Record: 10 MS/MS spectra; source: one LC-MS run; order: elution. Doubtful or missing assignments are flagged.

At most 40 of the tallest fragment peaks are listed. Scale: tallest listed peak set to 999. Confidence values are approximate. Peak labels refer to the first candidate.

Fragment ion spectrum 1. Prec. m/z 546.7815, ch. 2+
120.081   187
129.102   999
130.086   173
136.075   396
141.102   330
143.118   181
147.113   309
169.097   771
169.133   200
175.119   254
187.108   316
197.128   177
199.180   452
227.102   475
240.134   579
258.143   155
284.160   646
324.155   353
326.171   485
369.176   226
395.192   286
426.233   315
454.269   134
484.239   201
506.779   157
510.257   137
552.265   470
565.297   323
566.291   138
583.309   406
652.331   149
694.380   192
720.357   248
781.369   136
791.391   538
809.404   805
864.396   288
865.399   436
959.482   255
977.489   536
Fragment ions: y(2) +AP 187.108; y(3) +P 284.160; y(5) +PE 510.257; b(2) +EK 258.143; b(4) +PV 454.269; b(5) +E 583.309; b(7) +PE 809.404; b(9) +PA 977.489; y(2)-H2O 169.097; y(4)-H2O 395.192; y(7)-H2O 720.357; b(2)-H2O 240.134; b(5)-H2O 565.297; b(7)-H2O 791.391; b(9)-H2O 959.482; internal PEP 324.155; internal PVE 326.171; internal PVEPE 552.265
Candidate: EKPVEPEPAP
Reliability: 99%
Modifications: none; Intensity explained: 54%; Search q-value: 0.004; Precursor neutral mass: 1091.548 Da; Order not fixed by the main ion series: E1-K2, P3-V4, P6-E7

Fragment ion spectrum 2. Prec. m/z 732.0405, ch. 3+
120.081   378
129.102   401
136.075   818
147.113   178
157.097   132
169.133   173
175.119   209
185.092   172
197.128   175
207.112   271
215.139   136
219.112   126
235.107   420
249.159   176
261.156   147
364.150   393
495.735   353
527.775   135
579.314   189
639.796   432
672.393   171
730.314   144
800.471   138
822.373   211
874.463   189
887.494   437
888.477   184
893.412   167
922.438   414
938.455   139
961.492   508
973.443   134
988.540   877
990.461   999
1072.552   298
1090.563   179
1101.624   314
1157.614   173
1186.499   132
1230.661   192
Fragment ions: y(1) +K 147.113; y(2) +N 261.156; y(7) 822.373; y(8) +A 893.412; y(9) +P 990.461; y(9)++ 495.735; b(6) 672.393; b(10) 1090.563; y(1)-H2O 129.102; y(9)-NH3 973.443; b(3)-H2O++ 157.097; b(10)-H2O 1072.552; imm(F) 120.081
Candidate: KTTDLLSETTIPAGQNFDNK selected as M+1
Reliability: 90%
Modifications: none; Intensity explained: 33%; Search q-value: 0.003; Precursor neutral mass: 2193.100 Da (M+1 peak); Order not fixed by the main ion series: K1-L6, S7-T10, G14-D18

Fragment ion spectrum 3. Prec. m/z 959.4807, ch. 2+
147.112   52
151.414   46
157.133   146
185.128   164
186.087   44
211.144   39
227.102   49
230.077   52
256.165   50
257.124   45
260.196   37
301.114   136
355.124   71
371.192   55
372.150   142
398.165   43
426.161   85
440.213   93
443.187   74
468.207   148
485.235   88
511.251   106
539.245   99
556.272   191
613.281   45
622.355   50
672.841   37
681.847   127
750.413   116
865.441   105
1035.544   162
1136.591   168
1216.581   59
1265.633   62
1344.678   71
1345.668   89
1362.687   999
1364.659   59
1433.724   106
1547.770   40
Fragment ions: y(1) +K 147.112; y(2) +I 260.196; y(5) +NTF 622.355; y(6) +Q 750.413; y(7) +D 865.441; y(9) +GL 1035.544; y(10) +T 1136.591; y(11) +E 1265.633; y(12) +P 1362.687; y(12)++ 681.847; y(13) +A 1433.724; y(14) +N 1547.770; b(2) +AL 185.128; b(3) +A 256.165; b(4) +D 371.192; b(5) +N 485.235; b(6) +A 556.272; y(12)-H2O 1344.678; y(12)-NH3 1345.668; y(12)-H2O++ 672.841; b(5)-NH3 468.207; b(6)-NH3 539.245; a(2) 157.133; internal NA 186.087; internal PE 227.102; internal DN 230.077; internal ADN 301.114; internal ADNA 372.150; internal DNAP 398.165; internal PETGLD 613.281
Candidate: ALADNAPETGLDQNTFIK
Reliability: 75%
Competing matches: something else, 25%
Precursor neutral mass: 1916.947 Da

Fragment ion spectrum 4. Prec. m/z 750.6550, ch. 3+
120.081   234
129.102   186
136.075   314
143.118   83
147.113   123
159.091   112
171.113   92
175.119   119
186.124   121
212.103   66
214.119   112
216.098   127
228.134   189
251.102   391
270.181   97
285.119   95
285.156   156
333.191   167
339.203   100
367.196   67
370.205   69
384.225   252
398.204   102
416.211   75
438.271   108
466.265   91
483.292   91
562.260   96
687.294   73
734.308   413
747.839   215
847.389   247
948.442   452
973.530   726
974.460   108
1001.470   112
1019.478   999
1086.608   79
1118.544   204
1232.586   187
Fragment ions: -
Candidate: unidentified
Precursor neutral mass: 2248.943 Da

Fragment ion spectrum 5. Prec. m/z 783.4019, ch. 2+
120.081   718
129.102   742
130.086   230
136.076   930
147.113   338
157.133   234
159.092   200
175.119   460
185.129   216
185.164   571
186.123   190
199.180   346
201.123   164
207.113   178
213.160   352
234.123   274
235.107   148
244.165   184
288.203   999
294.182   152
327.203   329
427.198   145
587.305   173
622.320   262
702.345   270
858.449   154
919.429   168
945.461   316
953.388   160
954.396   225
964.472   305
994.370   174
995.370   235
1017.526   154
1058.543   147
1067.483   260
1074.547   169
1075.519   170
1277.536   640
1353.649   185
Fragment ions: y(5) 622.320; y(9) 964.472; y(12) +NFQ 1353.649; b(2) +IV 213.160; b(3) +N 327.203; a(2) 185.164; imm(F) 120.081
Candidate: IVNFQGDAVFDNKV
Reliability: 75%
Competing matches: something else, 25%
Precursor neutral mass: 1564.789 Da

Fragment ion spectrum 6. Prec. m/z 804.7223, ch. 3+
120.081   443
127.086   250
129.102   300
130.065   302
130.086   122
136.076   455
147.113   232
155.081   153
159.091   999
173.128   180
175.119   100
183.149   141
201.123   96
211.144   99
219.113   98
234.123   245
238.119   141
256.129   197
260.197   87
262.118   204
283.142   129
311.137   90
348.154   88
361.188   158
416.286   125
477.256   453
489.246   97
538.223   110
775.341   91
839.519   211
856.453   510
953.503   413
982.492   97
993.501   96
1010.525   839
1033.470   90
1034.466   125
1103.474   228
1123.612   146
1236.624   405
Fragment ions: y(1) +K 147.113; y(2) +I 260.197; y(4) +GV 416.286; y(8) 856.453; y(9) +P 953.503; y(9)++ 477.256; y(10) +G 1010.525; y(11) +I 1123.612; b(2) +NF 262.118; b(3) +V 361.188; b(7) 775.341; b(10) +VND 1103.474; y(1)-H2O 129.102; y(1)-NH3 130.086; y(10)-NH3 993.501; a(2) 234.123; internal GP-CO 127.086; internal GP 155.081; internal PPNNN[Deamidated] 538.223; imm(F) 120.081; imm(W) 159.091
Candidate: NFVNGQDVNDWIGPPNNN[Deamidated]GVIK
Reliability: 70%
Competing matches: NFVNGQDVNDWIGPPN[Deamidated]NNGVIK, 15%; NFVNGQDVNDWIGPPNN[Deamidated]NGVIK, 10%
These differ only in where the modification sits.
Precursor neutral mass: 2411.145 Da

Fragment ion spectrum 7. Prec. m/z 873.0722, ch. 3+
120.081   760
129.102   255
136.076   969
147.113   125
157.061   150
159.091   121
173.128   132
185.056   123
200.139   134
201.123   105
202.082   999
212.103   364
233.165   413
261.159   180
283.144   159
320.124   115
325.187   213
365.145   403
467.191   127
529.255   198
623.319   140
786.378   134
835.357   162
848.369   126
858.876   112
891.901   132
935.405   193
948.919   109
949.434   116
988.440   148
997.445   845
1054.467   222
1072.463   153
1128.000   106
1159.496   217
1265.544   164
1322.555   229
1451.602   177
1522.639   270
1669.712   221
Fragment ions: y(1) +K 147.113; y(6) 623.319; y(7) +Y 786.378; y(8) +Y 949.434; y(11) +SND 1265.544; b(2) +FL 261.159; b(15)++ 997.445; y(1)-H2O 129.102; b(15)-H2O++ 988.440; a(2) 233.165; internal IS-CO 173.128; internal IS 201.123; internal SN 202.082; imm(F) 120.081; imm(Y) 136.076; imm(W) 159.091
Candidate: FLYEEKWNQISNDYYFGNTGK selected as M+1
Reliability: 90%
Modifications: none; Intensity explained: 56%; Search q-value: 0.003; Precursor neutral mass: 2616.195 Da (M+1 peak); Order not fixed by the main ion series: F1-L2, Y3-I10, S11-D13, F16-G20

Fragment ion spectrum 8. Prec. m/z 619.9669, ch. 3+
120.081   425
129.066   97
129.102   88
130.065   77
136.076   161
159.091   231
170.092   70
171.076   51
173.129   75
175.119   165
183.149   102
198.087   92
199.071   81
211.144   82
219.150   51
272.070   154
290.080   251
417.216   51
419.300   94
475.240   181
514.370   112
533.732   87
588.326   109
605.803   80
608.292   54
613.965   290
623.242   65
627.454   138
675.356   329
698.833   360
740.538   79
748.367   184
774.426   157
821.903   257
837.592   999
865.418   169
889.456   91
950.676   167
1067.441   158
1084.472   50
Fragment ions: y(1) +R 175.119; y(3) +WN 475.240; y(4) +L 588.326; y(5) +S 675.356; y(6) +V 774.426; y(9)++ +IWD[Cation:Na] 605.803; y(11)++ +GE 698.833; y(12)++ +V 748.367; y(13)++ +F 821.903; y(14)++ +S 865.418; b(9) 1084.472; b(2)-H2O 198.087; b(2)-NH3 199.071; b(9)-NH3 1067.441; prec-H2O+++ 613.965; imm(F) 120.081; imm(W) 159.091
Candidate: QSFVGEIWDVSLWNR + a sodium ion in place of a proton (+21.982 Da) (site open)
Reliability: 90%
Precursor neutral mass: 1856.879 Da

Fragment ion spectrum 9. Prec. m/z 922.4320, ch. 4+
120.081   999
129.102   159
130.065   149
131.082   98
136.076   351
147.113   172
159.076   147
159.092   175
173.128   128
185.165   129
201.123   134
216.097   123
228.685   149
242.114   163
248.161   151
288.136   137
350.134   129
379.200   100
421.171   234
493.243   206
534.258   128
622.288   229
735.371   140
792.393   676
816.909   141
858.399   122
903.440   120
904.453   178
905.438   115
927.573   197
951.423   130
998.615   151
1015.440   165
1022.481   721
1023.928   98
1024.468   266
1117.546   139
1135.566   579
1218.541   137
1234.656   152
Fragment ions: -
Candidate: no peptide assigned
Precursor neutral mass: 3685.699 Da

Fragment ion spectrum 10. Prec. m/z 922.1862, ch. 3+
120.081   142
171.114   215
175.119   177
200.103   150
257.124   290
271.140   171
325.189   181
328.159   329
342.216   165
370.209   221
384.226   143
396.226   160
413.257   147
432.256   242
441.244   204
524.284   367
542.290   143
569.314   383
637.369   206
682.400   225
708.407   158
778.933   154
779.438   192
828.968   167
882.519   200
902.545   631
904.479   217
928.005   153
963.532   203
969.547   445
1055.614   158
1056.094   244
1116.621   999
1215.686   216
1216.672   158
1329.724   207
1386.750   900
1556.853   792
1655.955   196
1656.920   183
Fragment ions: y(1) +R 175.119; y(4) +SVA 432.256; y(5) +H 569.314; y(6) +I 682.400; y(8) +SL 882.519; y(9) +S 969.547; y(10) +F 1116.621; y(11) +V 1215.686; y(12) +N 1329.724; y(13) +G 1386.750; y(15) +GI 1556.853; y(15)++ 778.933; y(16) +V 1655.955; y(19)++ +GAA 928.005; y(20)++ +A 963.532; b(2) +IG 171.114; b(5) +AGA 370.209; b(6) +A 441.244; b(7) +T 542.290; b(7)-H2O 524.284; b(8)-H2O 637.369; b(9)-H2O 708.407; a(5) 342.216; internal AGA 200.103; internal GAGA 257.124; internal GNV 271.140; internal IGNV 384.226; imm(F) 120.081; y(15)++ 13C 779.438
Candidate: IGAGAATIALAGAAVGIGNVFSSLIHSVAR
Reliability: 99%
Modifications: none; Intensity explained: 76%; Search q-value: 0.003; Precursor neutral mass: 2763.537 Da; Order not fixed by the main ion series: I1-G2, A3-A5, I8-L10, G12-A14, G16-I17, S23-L24, S27-A29

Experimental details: Digestion of the proteins employed trypsin. Instrument used: Q Exactive HF. Fragmentation used: HCD.